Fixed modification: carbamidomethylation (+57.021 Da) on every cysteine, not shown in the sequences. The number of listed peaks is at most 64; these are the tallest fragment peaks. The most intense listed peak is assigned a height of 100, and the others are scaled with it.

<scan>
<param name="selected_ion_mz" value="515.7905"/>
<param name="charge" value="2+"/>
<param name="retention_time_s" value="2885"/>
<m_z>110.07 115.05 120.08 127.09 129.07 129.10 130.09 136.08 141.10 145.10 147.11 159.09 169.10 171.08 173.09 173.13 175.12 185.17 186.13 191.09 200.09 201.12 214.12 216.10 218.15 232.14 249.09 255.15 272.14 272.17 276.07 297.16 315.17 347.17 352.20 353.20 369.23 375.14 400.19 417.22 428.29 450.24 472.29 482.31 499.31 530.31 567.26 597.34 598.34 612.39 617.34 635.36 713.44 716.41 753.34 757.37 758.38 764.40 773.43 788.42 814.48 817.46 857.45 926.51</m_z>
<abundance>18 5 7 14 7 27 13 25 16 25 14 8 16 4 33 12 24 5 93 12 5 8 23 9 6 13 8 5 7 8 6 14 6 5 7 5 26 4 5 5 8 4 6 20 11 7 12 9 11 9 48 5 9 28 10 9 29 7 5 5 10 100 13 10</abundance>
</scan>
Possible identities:
1. NVTVSLQNR - 99%
Chemical formula: C42H75N15O15
Theoretical neutral mass: 1029.5567 Da
Precursor mass error: +9.4 ppm
Bond coverage: 6 of 8
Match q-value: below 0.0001
Protein: 26S proteasome non-ATPase regulatory subunit 1 (A0A8R2AM35)
Organism: Bombyx mori
Residues whose order the peaks leave open: N1-V2, Q7-N8
Ion assignments: y1 (175.12), y3 (417.22), y4 (530.31), y5 (617.34), y6 (716.41), y7 (817.46), b2 (214.12), b3 (315.17), y2-NH3 (272.14), b3-H2O (297.16), a2 (186.13)
Apparently also in the isolation window: TAVCDIPPR [z=2] - b2 (173.09), y2 (272.17), y3 (369.23), y4 (482.31), y5 (597.34), y6 (757.37)

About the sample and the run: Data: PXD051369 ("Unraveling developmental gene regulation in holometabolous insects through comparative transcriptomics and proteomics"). Sample species: Bombyx mori. Sample details: material: whole animal; time: egg, freshly laid (white); stage: egg. Peptides were produced with trypsin as the protease. The instrument in this experiment was Orbitrap Exploris 480; ions were fragmented by HCD.